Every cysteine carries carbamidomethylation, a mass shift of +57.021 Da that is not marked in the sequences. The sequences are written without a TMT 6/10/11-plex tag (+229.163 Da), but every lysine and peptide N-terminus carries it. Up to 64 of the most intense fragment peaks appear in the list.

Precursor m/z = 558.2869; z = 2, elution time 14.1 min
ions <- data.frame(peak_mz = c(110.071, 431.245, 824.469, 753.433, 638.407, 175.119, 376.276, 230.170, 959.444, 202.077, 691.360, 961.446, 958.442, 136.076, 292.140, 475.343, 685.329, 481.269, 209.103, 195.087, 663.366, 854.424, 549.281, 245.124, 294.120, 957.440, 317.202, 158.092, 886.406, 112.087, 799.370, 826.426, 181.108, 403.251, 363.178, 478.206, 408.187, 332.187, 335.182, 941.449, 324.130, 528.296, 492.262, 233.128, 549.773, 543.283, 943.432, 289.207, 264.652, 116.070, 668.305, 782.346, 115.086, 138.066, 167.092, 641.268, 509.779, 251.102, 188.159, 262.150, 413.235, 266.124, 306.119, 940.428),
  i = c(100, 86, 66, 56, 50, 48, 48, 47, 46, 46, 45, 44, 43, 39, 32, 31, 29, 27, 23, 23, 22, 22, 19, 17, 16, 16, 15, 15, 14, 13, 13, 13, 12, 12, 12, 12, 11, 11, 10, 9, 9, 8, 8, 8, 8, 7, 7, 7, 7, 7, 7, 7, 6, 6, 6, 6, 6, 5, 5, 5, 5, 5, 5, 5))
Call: SNPYYSR - 99%
PTMs: only the fixed ones; Formula: C47[13C]4H75N12[15N]O15; Monoisotopic mass: 1114.5610 Da; Mass error: -1.6 ppm; Matched intensity: 38%; Backbone bonds with an ion: 6 of 6; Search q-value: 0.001; Protein: peptide-methionine (R)-S-oxide reductase (msrB, A0A411DRI3); Measured neutral mass: 1114.559 Da; Residues whose order the peaks leave open: none
Peaks accounted for:
* 175.119 = y1
* 262.150 = y2
* 685.329 = y5
* 799.370 = y6
* 317.202 = b1
* 431.245 = b2
* 528.296 = b3
* 691.360 = b4
* 854.424 = b5
* 941.449 = b6
* 158.092 = y1-NH3
* 245.124 = y2-NH3
* 408.187 = y3-NH3
* 668.305 = y5-NH3
* 782.346 = y6-NH3
* 413.235 = b2-H2O
* 289.207 = a1
* 403.251 = a2
* 663.366 = a4
* 826.426 = a5
* 549.281 = prec-H2O++
* 549.773 = prec-NH3++
* 112.087 = immonium R-NH3
* 136.076 = immonium Y
* 230.170 = whole tag

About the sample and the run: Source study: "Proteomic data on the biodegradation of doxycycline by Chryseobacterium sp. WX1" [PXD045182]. This one is from Chryseobacterium sp. P567. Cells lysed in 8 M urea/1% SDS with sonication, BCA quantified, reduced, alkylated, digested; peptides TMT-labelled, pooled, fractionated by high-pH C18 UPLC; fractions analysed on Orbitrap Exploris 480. The sample: strain: WX1; material: cells; time: 24 h; medium: doxycycline degradation medium. Digested with trypsin. MS instrument: Orbitrap Exploris 480 | fragmentation: HCD.